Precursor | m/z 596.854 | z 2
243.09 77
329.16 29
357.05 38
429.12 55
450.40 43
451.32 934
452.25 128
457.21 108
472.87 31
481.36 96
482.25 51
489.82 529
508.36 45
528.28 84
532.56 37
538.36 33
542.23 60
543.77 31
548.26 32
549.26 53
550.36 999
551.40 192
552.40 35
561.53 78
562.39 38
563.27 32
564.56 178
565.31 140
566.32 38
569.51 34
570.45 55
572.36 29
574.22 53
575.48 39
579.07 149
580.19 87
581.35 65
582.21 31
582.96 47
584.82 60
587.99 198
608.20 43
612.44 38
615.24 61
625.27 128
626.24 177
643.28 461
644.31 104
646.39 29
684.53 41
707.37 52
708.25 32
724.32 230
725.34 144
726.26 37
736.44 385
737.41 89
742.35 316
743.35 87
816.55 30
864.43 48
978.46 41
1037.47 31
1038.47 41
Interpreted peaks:
y2	550.36
y1	451.32
y5 2+	489.82
b5	643.28
y3	736.44
b6	742.35
b6-H2O	724.32
precursor-H2O 2+	587.99
y2 13C	551.40
b5-NH3	626.24
b5-H2O	625.27
y1 13C	452.25
b4	457.21
b5 13C	644.31
y3 13C	737.41
b6 13C	743.35
y4	864.43
y5	978.46
b3	329.16
Putative peptide: TINQWVK[TMTpro] [confident]
Monoisotopic mass: 1191.6936 Da | Matched intensity: 67% | Bonds covered: 5 of 6 | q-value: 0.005 | Protein: Leukocyte elastase inhibitor (SERPINB1, P30740) | Protein positions: 131-137 | Measured neutral mass: 1191.693 Da

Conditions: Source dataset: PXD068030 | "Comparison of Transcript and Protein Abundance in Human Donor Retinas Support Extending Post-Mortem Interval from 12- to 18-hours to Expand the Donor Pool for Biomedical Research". The sample was prepared from Homo sapiens. Sample conditions: material: retina (macular punch inferior to fovea); mixed in multiplex: post-mortem interval 12 h and 18 h, 7 donors; fraction: high pH fraction 23% acetonitrile. Digest: trypsin. Instrument and fragmentation method: Orbitrap Eclipse, CID. Low-resolution MS/MS; allow 0.5 m/z on fragment masses.